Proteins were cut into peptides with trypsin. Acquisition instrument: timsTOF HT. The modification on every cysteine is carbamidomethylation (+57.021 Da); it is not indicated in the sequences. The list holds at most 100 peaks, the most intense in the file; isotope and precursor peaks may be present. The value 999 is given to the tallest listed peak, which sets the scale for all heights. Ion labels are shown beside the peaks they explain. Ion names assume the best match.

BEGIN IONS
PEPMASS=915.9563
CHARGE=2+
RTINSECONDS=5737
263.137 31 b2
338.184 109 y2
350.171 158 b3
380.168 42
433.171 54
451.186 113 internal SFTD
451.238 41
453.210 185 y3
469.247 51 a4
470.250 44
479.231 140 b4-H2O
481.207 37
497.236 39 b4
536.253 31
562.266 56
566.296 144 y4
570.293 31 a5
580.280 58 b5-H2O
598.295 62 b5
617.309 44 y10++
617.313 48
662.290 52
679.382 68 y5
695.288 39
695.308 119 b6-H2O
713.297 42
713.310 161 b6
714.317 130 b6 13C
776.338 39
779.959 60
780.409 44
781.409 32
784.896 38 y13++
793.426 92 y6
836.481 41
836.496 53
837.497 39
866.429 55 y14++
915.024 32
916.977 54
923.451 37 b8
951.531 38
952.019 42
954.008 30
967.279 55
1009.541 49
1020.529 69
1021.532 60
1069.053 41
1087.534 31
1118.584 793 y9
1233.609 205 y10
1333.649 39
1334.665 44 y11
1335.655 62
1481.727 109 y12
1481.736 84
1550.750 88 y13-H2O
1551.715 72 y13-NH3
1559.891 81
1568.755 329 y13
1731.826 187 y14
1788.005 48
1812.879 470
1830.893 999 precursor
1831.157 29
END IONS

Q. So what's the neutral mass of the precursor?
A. In daltons, 1829.898, from (m/z − 1.00728) × 2.

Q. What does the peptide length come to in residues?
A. 15 residues in total.

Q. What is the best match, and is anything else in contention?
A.
1) VYSFTDPLDNLLDYR - firm